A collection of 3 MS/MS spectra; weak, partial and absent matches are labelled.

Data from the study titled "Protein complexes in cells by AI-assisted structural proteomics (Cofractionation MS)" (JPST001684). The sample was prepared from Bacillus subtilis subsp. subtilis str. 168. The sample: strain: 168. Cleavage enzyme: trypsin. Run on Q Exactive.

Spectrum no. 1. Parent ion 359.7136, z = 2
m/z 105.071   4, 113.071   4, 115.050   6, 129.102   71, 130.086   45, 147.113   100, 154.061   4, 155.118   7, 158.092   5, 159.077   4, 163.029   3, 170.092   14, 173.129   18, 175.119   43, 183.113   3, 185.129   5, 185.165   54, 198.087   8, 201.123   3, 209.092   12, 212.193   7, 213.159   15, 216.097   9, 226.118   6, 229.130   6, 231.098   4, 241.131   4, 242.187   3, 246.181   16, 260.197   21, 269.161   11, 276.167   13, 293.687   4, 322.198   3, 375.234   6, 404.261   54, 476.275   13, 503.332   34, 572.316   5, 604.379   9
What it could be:
1) GGTVTRK: more likely than not
Identified fragments: {"147.11": "y1", "404.26": "y3", "503.33": "y4", "604.38": "y5", "115.05": "b2", "216.10": "b3", "572.32": "b6", "129.10": "y1-H2O", "130.09": "y1-NH3", "293.69": "y5-H2O++", "322.20": "y6-H2O++", "198.09": "b3-H2O", "159.08": "internal GT", "173.13": "internal TV-CO", "183.11": "internal TV-H2O", "201.12": "internal TV"}

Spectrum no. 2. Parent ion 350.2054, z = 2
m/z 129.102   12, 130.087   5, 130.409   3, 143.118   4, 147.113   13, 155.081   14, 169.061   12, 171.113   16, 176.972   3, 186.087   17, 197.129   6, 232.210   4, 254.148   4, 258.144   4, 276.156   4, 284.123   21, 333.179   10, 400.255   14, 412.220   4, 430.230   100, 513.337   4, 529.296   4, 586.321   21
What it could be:
1) IGVPGEK: almost certain
Precursor error: -0.1 ppm
Bonds covered: 6 of 6
Protein match: Thioredoxin reductase (trxB, P80880)
Identified fragments: {"147.11": "y1", "276.16": "y2", "333.18": "y3", "430.23": "y4", "529.30": "y5", "586.32": "y6", "171.11": "b2", "129.10": "y1-H2O", "130.09": "y1-NH3", "258.14": "y2-H2O", "412.22": "y4-H2O", "143.12": "a2", "155.08": "internal PG", "197.13": "internal VP", "254.15": "internal GVP", "284.12": "internal PGE"}

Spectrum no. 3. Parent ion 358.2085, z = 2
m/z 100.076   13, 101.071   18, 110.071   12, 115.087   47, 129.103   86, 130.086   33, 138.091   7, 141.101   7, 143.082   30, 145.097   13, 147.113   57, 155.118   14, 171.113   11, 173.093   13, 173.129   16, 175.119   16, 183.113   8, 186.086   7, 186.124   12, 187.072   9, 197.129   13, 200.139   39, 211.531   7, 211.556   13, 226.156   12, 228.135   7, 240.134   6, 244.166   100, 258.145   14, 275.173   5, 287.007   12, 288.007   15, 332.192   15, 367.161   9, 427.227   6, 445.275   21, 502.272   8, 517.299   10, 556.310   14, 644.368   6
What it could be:
1) AAQLGQK: highly likely
Precursor error: +0.0 ppm
Bonds covered: 6 of 6
Protein match: Dihydrolipoyl dehydrogenase (pdhD, P21880)
Identified fragments: {"147.11": "y1", "275.17": "y2", "332.19": "y3", "445.28": "y4", "644.37": "y6", "143.08": "b2", "129.10": "y1-H2O", "130.09": "y1-NH3", "258.15": "y2-NH3", "556.31": "y5-NH3", "115.09": "a2", "427.23": "internal QLGQ", "101.07": "immonium Q"}